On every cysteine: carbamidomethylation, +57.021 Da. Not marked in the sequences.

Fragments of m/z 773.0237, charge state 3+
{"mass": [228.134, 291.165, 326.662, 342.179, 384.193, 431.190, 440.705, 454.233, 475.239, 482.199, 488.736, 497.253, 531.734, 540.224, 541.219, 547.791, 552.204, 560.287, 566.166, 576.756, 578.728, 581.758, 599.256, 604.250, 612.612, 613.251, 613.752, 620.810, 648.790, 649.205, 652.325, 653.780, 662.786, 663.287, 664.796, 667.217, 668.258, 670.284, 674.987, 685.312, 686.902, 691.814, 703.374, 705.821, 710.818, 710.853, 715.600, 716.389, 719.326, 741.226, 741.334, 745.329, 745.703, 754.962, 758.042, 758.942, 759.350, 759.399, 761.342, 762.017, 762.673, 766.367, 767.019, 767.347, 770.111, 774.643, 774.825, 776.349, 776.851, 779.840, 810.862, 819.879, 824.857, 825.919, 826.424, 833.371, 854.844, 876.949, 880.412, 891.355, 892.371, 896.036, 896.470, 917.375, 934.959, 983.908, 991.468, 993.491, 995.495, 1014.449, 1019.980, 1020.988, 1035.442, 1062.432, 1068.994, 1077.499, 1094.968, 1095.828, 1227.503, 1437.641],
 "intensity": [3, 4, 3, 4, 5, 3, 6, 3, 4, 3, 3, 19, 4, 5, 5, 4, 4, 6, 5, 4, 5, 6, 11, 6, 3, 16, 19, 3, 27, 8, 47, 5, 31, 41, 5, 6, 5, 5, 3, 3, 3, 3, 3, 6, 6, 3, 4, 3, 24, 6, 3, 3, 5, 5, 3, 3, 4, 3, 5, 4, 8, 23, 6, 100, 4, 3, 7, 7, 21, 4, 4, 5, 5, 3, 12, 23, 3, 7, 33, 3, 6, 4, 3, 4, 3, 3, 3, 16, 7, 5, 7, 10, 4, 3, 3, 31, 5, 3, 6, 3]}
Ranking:
  YN[Deamidated]GDDTPKADFVLNNPTYSGK | 99%
Modified residues: deamidation on N2
Theoretical neutral mass: 2316.0546 Da
Error: -2.3 ppm
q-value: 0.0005
Neutral mass: 2316.049 Da
Matched peaks: {"767.347": "parent-NH3^3+", "652.325": "y6", "663.287": "b12^2+ 13C", "880.412": "y8", "1077.499": "y20^2+", "662.786": "b12^2+", "719.326": "b13^2+", "766.367": "y7", "833.371": "b15^2+", "497.253": "y9^2+", "613.752": "b11^2+ 13C", "993.491": "y9", "613.251": "b11^2+", "649.205": "b6-H2O", "776.349": "b14^2+", "1019.980": "y19^2+", "767.019": "parent-H2O^3+", "710.818": "b13-NH3^2+", "440.705": "y8^2+", "604.250": "b11-H2O^2+", "667.217": "b6", "892.371": "b8", "653.780": "b12-H2O^2+", "566.166": "b5", "824.857": "b15-NH3^2+", "291.165": "y3", "228.134": "internal-LN", "482.199": "b9^2+", "488.736": "y9-NH3^2+", "326.662": "y6^2+", "454.233": "y4", "991.468": "y18^2+", "1068.994": "y20-NH3^2+", "1437.641": "b13", "825.919": "y15^2+"}

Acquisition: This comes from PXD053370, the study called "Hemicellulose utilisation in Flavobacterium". The sample was taken from Flavobacterium sp. F52. Cultures harvested at mid-late growth, lysed by boiling in LDS buffer, single SDS-PAGE gel band excised, reduced/alkylated, trypsin digested; nanoLC-ESI-MS/MS on Orbitrap Fusion, 60 min gradient, 25 cm column; MaxQuant LFQ. Digestion of the proteins employed trypsin. Instrument of acquisition: Orbitrap Fusion.